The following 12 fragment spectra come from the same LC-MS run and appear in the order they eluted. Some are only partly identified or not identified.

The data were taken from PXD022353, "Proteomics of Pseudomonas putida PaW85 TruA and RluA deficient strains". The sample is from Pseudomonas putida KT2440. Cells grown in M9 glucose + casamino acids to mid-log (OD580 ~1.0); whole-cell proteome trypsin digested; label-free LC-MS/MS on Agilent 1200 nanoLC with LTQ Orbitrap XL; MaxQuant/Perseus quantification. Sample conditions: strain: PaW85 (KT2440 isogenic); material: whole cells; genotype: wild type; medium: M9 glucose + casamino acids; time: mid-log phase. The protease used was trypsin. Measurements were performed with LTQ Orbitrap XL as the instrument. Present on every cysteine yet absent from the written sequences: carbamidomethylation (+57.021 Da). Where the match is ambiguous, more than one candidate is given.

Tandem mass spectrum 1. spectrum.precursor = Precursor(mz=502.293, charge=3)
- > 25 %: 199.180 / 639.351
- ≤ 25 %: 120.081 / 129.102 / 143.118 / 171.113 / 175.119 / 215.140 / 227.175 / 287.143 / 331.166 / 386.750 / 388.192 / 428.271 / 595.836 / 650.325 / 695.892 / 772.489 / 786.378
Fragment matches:
| m/z | ion |
|---|---|
| 175.119 | y1 |
| 199.180 | a2 |
| 227.175 | b2 |
| 595.836 | y10^2+ |
| 639.351 | y11^2+ |
| 650.325 | y5 |
| 695.892 | y12^2+ |
Proposed peptides:
- LISSALLRPYSQR as its M+1 isotope - 0.90
Mods: none; Stretches of unproven order: S4-R8, P9-Q12

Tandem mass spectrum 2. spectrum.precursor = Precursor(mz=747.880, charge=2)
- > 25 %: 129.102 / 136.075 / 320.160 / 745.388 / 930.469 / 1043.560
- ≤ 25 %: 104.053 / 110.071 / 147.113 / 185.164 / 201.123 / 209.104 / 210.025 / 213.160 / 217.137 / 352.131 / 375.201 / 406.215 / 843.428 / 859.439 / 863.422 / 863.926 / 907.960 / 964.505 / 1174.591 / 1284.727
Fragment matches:
| m/z | ion |
|---|---|
| 104.053 | imm. M |
| 129.102 | a2 |
| 136.075 | imm. Y |
| 147.113 | y1 |
| 320.160 | b3 |
| 352.131 | internal GYM |
| 406.215 | y3 |
| 745.388 | y6 |
| 859.439 | y7 |
| 930.469 | y8 |
| 1043.560 | y9 |
| 1174.591 | y10 |
Proposed peptides:
- VGYMLANPELMQK as its M+1 isotope - 0.99
Mods: none; Stretches of unproven order: V1-Y3, P8-L10, M11-Q12

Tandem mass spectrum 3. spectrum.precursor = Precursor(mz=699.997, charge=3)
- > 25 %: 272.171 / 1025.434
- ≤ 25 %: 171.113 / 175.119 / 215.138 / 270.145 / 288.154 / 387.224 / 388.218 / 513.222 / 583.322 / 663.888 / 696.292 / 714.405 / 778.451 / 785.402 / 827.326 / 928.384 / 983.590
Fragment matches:
| m/z | ion |
|---|---|
| 171.113 | internal GI |
| 175.119 | y1 |
| 270.145 | b3-H2O |
| 288.154 | b3 |
| 387.224 | b4 |
| 513.222 | y8^2+ |
| 696.292 | y5 |
| 827.326 | y6 |
| 928.384 | y7 |
| 1025.434 | y8 |
Proposed peptides:
- SSIVICAGGGGIPTMYDENR as its M+1 isotope - 0.90
Mods: only the fixed ones; Stretches of unproven order: S1-I3, I5-I12, Y16-N19

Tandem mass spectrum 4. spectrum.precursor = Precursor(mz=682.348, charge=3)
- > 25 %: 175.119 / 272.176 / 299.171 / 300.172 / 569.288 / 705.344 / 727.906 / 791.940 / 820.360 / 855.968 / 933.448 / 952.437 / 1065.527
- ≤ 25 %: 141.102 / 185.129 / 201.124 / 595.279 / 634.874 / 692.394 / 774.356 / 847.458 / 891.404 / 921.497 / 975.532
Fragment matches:
| m/z | ion |
|---|---|
| 175.119 | y1 |
| 299.171 | internal GLQ |
| 634.874 | y12^2+ |
| 692.394 | y13^2+ |
| 727.906 | y14^2+ |
| 791.940 | y15^2+ |
| 847.458 | y16-NH3^2+ |
| 855.968 | y16^2+ |
| 921.497 | y17^2+ |
Proposed peptides:
- SDMQQADALRGGLQGLVER as its M+1 isotope - 0.90
Mods: none; Stretches of unproven order: S1-D2, A8-E18

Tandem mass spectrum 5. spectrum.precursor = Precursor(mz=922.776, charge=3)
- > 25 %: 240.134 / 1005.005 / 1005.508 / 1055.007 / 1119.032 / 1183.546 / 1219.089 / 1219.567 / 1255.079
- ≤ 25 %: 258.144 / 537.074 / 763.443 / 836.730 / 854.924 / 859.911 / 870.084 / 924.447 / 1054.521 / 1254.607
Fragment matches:
| m/z | ion |
|---|---|
| 240.134 | b3-H2O |
| 258.144 | b3 |
| 836.730 | y22^3+ |
| 859.911 | y15^2+ |
| 924.447 | y16^2+ |
| 1054.521 | y18^2+ |
| 1119.032 | y19^2+ |
| 1183.546 | y20^2+ |
| 1219.089 | y21^2+ |
| 1254.607 | y22^2+ |
Proposed peptides:
- ASVAAEEFLEHANQEAEHADKLAER as its M+1 isotope - 0.90
Mods: none; Stretches of unproven order: A1-V3, F8-L9, H11-R25

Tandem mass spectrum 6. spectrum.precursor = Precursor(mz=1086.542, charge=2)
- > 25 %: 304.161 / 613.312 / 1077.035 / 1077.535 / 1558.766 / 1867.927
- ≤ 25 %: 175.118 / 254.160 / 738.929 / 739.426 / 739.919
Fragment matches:
| m/z | ion |
|---|---|
| 175.118 | y1 |
| 254.160 | b2 |
| 304.161 | y2 |
| 613.312 | b5 |
| 1077.035 | p-H2O^2+ |
| 1077.535 | p-NH3^2+ |
| 1558.766 | y14 |
| 1867.927 | b17 |
Proposed peptides:
- RPMLDNLGLENTGVELDER as its M+1 isotope - 0.60
- another sequence or form - 0.40

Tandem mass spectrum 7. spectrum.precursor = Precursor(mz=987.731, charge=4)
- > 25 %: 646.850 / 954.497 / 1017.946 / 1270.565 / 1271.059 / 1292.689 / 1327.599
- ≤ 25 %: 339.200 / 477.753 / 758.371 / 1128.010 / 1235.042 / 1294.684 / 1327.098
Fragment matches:
| m/z | ion |
|---|---|
| 339.200 | internal ALPG |
| 477.753 | y9^2+ |
| 646.850 | y13^2+ |
| 758.371 | y7 |
| 954.497 | y9 |
| 1017.946 | b18^2+ |
| 1235.042 | b22^2+ |
| 1270.565 | b23^2+ |
| 1271.059 | b23^2+ M+1 |
| 1292.689 | y13 |
| 1327.098 | b24^2+ |
| 1327.599 | b24^2+ M+1 |
Proposed peptides:
- MNRDTSPDLHYLSGFGNEFASEALPGALPVGQNSPQK as its M+3 isotope - 0.60
- another sequence or form - 0.40

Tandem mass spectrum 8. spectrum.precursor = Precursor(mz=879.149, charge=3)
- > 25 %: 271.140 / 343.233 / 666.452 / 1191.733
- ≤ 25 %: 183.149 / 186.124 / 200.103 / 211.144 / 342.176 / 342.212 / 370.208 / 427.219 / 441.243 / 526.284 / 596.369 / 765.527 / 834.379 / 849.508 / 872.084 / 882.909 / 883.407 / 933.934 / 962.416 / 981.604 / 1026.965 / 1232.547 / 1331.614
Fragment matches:
| m/z | ion |
|---|---|
| 183.149 | internal LP-CO |
| 200.103 | b3 |
| 211.144 | internal LP |
| 271.140 | b4 |
| 342.212 | a5 |
| 343.233 | y3 |
| 370.208 | b5 |
| 427.219 | internal PLTD |
| 441.243 | b6 |
| 526.284 | internal PLTDV |
| 596.369 | y11^2+ |
| 666.452 | y6 |
| 765.527 | y7 |
| 981.604 | y9 |
| 1191.733 | y11 |
| 1232.547 | b13 |
| 1331.614 | b14 |
Proposed peptides:
- GAAAVAYEAQDANVLPLTDVPLIPVK - 0.80
- GAAAVAYEEQGANVLPLTDVPLIPVK - 0.05
More than one peptide fits the precursor and some of the fragments.

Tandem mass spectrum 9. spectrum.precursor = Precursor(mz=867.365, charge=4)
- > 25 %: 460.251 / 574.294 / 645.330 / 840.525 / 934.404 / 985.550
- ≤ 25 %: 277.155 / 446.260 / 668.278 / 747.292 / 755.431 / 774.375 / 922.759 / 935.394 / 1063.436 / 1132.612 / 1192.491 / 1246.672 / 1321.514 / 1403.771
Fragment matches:
| m/z | ion |
|---|---|
| 277.155 | internal YL |
| 460.251 | y4 |
| 574.294 | y5 |
| 645.330 | y6 |
| 747.292 | b7 |
| 774.375 | y7 |
| 934.404 | y8 |
| 1063.436 | y9 |
| 1192.491 | y10 |
| 1321.514 | y11 |
Proposed peptides:
- VDTCAAEFATDTAYLYSTYEEECEANPSTR as its M+2 isotope - 0.90
Mods: only the fixed ones; Stretches of unproven order: V1-E7, F8-Y19, P27-R30

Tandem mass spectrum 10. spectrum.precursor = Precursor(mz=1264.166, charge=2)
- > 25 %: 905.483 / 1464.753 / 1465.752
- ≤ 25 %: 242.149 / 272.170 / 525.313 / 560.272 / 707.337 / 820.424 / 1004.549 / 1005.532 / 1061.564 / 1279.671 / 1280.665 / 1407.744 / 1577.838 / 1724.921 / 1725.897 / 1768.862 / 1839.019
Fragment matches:
| m/z | ion |
|---|---|
| 242.149 | b2 |
| 272.170 | y2 |
| 525.313 | y5 |
| 560.272 | internal PDSFI |
| 707.337 | internal PDSFIF |
| 905.483 | y9 |
| 1004.549 | y10 |
| 1061.564 | b9 |
| 1279.671 | y13 |
| 1280.665 | y13 M+1 |
| 1407.744 | y14 |
| 1464.753 | y15 |
| 1465.752 | y15 M+1 |
| 1577.838 | y16 |
| 1724.921 | y17 |
Proposed peptides:
- LQPDSFIFIGQGAFVPPGEGPVPR as its M+2 isotope - 0.90
Mods: none; Stretches of unproven order: L1-Q2, P3-I7, G12-F14, P16-E19, G20-V22, P23-R24

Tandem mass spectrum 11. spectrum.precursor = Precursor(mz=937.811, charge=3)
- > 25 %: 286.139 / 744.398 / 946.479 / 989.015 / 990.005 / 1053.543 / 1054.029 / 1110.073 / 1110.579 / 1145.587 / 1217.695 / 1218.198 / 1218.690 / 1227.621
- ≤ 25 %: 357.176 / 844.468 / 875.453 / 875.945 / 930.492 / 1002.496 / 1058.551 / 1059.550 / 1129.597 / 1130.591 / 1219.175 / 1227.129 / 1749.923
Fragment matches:
| m/z | ion |
|---|---|
| 286.139 | b3 |
| 357.176 | b4 |
| 875.453 | y15^2+ |
| 989.015 | y18^2+ |
| 1053.543 | y19^2+ |
| 1110.073 | y20^2+ |
| 1110.579 | y20^2+ M+1 |
| 1145.587 | y21^2+ |
| 1227.129 | y22^2+ |
| 1227.621 | y22^2+ M+1 |
| 1749.923 | y15 |
Proposed peptides:
- GEVAYALEGAVFNGGSTVQWLRDELK as its M+2 isotope - 0.90
Mods: none; Stretches of unproven order: G1-V3, G9-V11, F12-K26

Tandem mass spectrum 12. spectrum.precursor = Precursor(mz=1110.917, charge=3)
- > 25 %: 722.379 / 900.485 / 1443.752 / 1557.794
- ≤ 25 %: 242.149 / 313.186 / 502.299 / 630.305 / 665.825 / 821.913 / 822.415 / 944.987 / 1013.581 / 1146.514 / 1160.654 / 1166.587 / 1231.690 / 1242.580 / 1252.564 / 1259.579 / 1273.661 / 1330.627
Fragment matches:
| m/z | ion |
|---|---|
| 242.149 | internal IQ |
| 313.186 | internal AIQ |
| 502.299 | y4 |
| 722.379 | y13^2+ |
| 900.485 | y8 |
| 1013.581 | y9 |
| 1160.654 | y10 |
| 1231.690 | y11 |
| 1443.752 | y13 |
| 1557.794 | y14 |
Proposed peptides:
- NTQGGSIQQTM(+15.99)IAIQALNPDAFIGNNINQLK as its M+2 isotope - 0.45
- NTQGGSIQQTM(+15.99)LAIQALNPDAFIGNNINQLK as its M+2 isotope - 0.05
- another sequence or form - 0.50
The sequence fits with Ile and with Leu.